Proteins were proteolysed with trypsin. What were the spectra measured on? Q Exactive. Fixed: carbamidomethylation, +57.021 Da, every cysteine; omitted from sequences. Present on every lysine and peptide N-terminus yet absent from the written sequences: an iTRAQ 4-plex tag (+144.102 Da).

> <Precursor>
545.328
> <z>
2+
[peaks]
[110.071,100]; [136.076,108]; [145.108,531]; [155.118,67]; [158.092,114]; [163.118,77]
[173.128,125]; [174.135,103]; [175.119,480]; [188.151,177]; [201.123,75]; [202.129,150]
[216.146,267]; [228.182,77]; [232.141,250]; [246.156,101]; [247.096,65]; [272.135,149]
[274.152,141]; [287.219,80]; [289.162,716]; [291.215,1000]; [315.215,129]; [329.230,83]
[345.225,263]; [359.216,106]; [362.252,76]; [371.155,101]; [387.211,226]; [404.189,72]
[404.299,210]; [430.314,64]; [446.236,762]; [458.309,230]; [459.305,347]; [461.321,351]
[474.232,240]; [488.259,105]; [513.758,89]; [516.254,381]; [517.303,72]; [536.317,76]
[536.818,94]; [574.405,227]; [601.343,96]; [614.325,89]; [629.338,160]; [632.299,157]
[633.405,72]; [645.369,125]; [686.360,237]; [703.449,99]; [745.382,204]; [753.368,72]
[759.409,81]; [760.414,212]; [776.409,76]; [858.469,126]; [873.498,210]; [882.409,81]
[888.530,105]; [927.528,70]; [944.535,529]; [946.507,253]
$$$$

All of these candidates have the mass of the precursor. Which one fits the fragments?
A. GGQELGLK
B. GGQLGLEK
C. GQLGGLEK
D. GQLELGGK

GGQELGLK, labeled A. Ion types: b and y; matched: 11 for A, 5 for B, 3 for C and 3 for D.

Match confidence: secure
Peaks accounted for:
291.22,y1+
404.30,y2+
461.32,y3+
574.41,y4+
703.45,y5+
888.53,y7+
202.13,b1+
387.21,b3+
516.25,b4+
629.34,b5+
686.36,b6+
174.14,a1+
359.22,a3+
488.26,a4+
601.34,a5+
536.82,p-NH3++
145.11,tag ion